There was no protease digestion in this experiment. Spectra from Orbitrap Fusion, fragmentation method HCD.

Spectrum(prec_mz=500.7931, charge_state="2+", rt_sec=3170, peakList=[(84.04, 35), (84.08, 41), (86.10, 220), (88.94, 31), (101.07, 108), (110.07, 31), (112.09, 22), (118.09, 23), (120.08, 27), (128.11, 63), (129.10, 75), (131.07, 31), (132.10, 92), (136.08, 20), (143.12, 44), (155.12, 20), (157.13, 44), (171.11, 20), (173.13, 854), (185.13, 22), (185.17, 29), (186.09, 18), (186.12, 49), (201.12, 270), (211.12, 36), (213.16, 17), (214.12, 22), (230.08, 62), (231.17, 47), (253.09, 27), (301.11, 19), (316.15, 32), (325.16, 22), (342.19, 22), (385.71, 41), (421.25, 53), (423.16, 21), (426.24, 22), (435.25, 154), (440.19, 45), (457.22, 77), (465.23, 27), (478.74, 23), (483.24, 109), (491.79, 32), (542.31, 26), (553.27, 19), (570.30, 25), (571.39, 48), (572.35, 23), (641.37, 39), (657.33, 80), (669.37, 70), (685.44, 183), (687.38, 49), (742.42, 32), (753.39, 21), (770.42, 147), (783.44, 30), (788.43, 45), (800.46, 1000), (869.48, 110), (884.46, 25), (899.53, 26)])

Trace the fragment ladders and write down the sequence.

The uncharged mass of the precursor at m/z 500.7931 (2+) is 999.572 Da.

The y ladder begins at 19.018 (water plus a proton) and is read from the C-terminus:
y1 132.10: +113.08 = L/I
y2 231.17: +99.07 = V
y ion 571.39: +340.22 = an unread stretch
y ion 685.44: +114.05 = N
y ion 800.46: +115.02 = D
y ion 899.53: +99.07 = V
Step from the last y ion to MH+: 101.05 = T

Take a proton (1.007) as the start and read the b series from the N-terminus:
b2 201.12: +200.11 = a gap (could be L/I + S, or T + V, in either order)
b3 316.15: +115.03 = D
b ion 657.33: +341.18 = an unread stretch
b ion 770.42: +113.09 = L/I
b ion 869.48: +99.06 = V
Step from the final b ion to the whole peptide (MH+ - H2O): 113.09 = L/I

Joining the ladders at b 657.33 and y 571.39: 227.13 = a gap (could be A + R, or L/I + N, or Q + V, in either order)

The steps fix TVDN<227.13>LVL, where a mass stands for residues that they leave open. Each L may be isoleucine.

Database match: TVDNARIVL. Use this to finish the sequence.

227.13 Da is AR, whose residues add up to 227.138.
The peptide's calculated mass is 999.571 Da.

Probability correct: 0.99
Annotation:
86.10	imm L/I
112.09	imm R-NH3
132.10	y1
173.13	a2
186.09	int NA
201.12	b2
213.16	y2-H2O
230.08	int DN
231.17	y2
301.11	int DNA
316.15	b3
342.19	int NAR
385.71	b7^2
426.24	b8-H2O^2
435.25	b8^2
457.22	int DNAR
491.79	precursor-H2O^2
571.39	y5
657.33	b6
685.44	y6
742.42	a7
753.39	b7-NH3
770.42	b7
783.44	y7-NH3
800.46	y7
869.48	b8
899.53	y8